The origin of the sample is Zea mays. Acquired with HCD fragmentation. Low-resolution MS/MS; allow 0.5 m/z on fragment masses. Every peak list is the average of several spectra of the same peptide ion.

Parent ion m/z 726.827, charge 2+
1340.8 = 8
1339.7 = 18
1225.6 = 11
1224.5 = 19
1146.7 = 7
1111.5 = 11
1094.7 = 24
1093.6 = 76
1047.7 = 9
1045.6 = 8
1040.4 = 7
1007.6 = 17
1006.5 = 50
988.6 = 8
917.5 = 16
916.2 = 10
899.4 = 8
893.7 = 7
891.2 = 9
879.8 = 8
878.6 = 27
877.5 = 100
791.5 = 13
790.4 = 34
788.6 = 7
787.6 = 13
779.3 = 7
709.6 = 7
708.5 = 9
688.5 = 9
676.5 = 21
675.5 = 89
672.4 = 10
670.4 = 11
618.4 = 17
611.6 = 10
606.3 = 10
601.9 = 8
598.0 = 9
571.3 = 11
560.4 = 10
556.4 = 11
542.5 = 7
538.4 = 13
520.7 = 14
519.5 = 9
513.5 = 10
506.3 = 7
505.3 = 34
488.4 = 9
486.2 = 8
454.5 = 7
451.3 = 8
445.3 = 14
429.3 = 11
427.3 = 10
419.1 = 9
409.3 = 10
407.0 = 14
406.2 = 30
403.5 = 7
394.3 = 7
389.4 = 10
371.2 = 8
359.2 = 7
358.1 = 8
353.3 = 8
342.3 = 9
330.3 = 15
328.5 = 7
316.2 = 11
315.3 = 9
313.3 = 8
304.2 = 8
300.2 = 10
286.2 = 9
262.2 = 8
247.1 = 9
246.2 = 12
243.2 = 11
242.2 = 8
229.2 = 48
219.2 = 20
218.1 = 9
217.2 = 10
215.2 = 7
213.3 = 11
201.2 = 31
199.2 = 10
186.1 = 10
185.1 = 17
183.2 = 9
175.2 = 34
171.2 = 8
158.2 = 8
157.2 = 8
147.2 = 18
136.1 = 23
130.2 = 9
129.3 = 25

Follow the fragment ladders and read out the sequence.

Precursor (2+) at m/z 726.827: neutral mass 1451.639 Da.

Reading the y ions from the C-terminus, with water plus a proton (19.018) as the start:
y1 175.2: +156.2 = R
y2 246.2: +71.0 = A
y? 406.2: +160.0 = tentatively C + G, order unknown
y? 505.3: +99.1 = V
y? 618.4: +113.1 = L/I
y? 675.5: +57.1 = G
y? 790.4: +114.9 = D
y? 877.5: +87.1 = S
y? 1006.5: +129.0 = E
y? 1093.6: +87.1 = S
y? 1224.5: +130.9 = M
y? 1339.7: +115.2 = D
Last y -> MH+ (whole peptide): 112.9 = L/I

These singly charged ions give only part of the sequence: LDMSESDGLV(160.0 Da)AR. Read L as L or I.

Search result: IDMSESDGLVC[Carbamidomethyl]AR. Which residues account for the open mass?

C[Carbamidomethyl] weighs 160.031, for the gap of 160.0.
Calculated mass 1451.638 Da; observed 1451.639 Da.

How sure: very high
Ions assigned: 175.2 -> y_1, 246.2 -> y_2, 406.2 -> y_3, 505.3 -> y_4, 618.4 -> y_5, 675.5 -> y_6, 790.4 -> y_7, 877.5 -> y_8, 1006.5 -> y_9, 1093.6 -> y_10, 1224.5 -> y_11, 1339.7 -> y_12, 670.4 -> y_12^2+, 229.2 -> b_2, 157.2 -> y_1-H2O, 158.2 -> y_1-NH3, 988.6 -> y_9-H2O, 342.3 -> b_3-H2O, 429.3 -> b_4-H2O, 201.2 -> a_2, 506.3 -> y_4 isotope, 676.5 -> y_6 isotope, 791.5 -> y_7 isotope, 878.6 -> y_8 isotope, 1007.6 -> y_9 isotope, 1094.7 -> y_10 isotope, 1225.6 -> y_11 isotope, 1340.8 -> y_12 isotope